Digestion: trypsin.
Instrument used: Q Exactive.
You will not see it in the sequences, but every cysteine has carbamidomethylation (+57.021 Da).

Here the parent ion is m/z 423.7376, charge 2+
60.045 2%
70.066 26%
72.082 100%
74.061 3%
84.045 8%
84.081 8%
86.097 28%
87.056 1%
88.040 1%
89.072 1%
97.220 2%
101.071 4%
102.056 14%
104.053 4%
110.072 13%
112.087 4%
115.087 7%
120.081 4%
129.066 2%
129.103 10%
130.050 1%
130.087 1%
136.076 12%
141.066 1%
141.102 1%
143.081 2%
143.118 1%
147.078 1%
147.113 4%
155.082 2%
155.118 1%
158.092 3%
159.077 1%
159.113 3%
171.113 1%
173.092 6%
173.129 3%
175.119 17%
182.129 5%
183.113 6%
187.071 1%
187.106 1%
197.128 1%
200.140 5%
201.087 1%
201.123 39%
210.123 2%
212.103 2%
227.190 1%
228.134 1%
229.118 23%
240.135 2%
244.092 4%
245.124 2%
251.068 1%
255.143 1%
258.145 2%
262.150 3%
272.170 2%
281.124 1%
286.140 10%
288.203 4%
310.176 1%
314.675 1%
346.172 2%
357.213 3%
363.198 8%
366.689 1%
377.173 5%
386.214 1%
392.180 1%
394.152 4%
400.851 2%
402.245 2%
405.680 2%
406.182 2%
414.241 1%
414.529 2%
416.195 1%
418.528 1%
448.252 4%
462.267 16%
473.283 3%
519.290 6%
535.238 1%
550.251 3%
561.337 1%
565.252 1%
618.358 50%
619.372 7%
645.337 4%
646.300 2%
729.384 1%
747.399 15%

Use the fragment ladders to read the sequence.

The 2+ precursor ion, m/z 423.7376, has neutral mass 845.461 Da.

The y series goes from the C-terminus, and its starting value is water plus a proton (19.018):
y1 175.119: +156.101 = R
y2 262.150: +87.031 = S
y3 363.198: +101.048 = T
y4 462.267: +99.069 = V
y5 561.337: +99.070 = V
y6 618.358: +57.021 = G
y7 747.399: +129.041 = E
From the final y ion to the full peptide (MH+): 99.07 = V

Starting from a proton (1.007), the b series reads from the N-terminus:
b2 229.118: +228.111 = a gap consistent with D + L/I, or E + V, or M + P
b3 286.140: +57.022 = G

The peptide assignment is VEGVVTSR, for which the calculated mass is 845.461 Da.

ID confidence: 99%
Annotation: 175.119 = y1, 262.150 = y2, 363.198 = y3, 462.267 = y4, 561.337 = y5, 618.358 = y6, 747.399 = y7, 229.118 = b2, 286.140 = b3, 158.092 = y1-NH3, 245.124 = y2-NH3, 346.172 = y3-NH3, 729.384 = y7-H2O, 201.123 = a2, 258.145 = a3, 159.077 = EG-CO internal, 187.071 = EG internal, 357.213 = GVVT internal, 60.045 = imm. S, 72.082 = imm. V, 74.061 = imm. T, 84.045 = imm. E-H2O, 102.056 = imm. E, 112.087 = imm. R-NH3